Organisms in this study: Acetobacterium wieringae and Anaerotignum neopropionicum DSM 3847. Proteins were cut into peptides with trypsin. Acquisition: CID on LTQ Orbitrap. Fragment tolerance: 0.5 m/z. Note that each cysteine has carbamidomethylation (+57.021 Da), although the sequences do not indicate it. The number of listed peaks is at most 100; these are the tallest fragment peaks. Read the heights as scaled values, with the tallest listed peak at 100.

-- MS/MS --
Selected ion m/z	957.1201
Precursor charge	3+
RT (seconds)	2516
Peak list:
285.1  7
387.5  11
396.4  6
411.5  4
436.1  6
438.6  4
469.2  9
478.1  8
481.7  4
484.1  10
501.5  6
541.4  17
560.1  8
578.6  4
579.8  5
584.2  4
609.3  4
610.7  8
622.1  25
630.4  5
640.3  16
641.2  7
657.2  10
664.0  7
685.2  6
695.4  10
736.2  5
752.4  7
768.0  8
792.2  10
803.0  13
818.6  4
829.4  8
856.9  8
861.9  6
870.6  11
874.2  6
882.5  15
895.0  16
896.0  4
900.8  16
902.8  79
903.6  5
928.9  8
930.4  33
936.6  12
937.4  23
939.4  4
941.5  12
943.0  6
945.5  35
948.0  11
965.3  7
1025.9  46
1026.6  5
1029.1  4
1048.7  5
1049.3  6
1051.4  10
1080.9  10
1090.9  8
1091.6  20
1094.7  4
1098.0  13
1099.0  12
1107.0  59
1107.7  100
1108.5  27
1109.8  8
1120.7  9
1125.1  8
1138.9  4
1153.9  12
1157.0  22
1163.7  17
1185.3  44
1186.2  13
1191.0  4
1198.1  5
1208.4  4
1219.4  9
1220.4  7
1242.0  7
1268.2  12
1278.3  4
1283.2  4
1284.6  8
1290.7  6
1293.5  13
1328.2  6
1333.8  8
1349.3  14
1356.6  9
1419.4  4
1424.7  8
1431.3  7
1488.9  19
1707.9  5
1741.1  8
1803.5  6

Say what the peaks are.
1091.6 is y(8), 1219.4 is y(10), 695.4 is y(12)++, 1488.9 is y(13), 818.6 is y(14)++, 902.8 is y(16)++, 1025.9 is y(18)++, 1107.0 is y(19)++, 1157.0 is y(20)++, 1185.3 is y(21)++, 900.8 is y(24)+++, 387.5 is b(4), 501.5 is b(5), 1163.7 is b(11), 1707.9 is b(17), 541.4 is b(6)-NH3, 640.3 is b(7)-NH3, 1048.7 is b(10)-H2O, 641.2 is b(7)-NH3 isotope, 1220.4 is y(10) isotope

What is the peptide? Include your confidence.
VADTNGVYM[Oxidation]VPAFVGLGAPHWDM[Oxidation]YAR
How sure: 98%

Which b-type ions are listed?
b4, b5, b11 and b17.

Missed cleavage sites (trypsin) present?
No, none.

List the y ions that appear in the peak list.
y8, y10, y12, y13, y14, y16, y18, y19, y20, y21 and y24.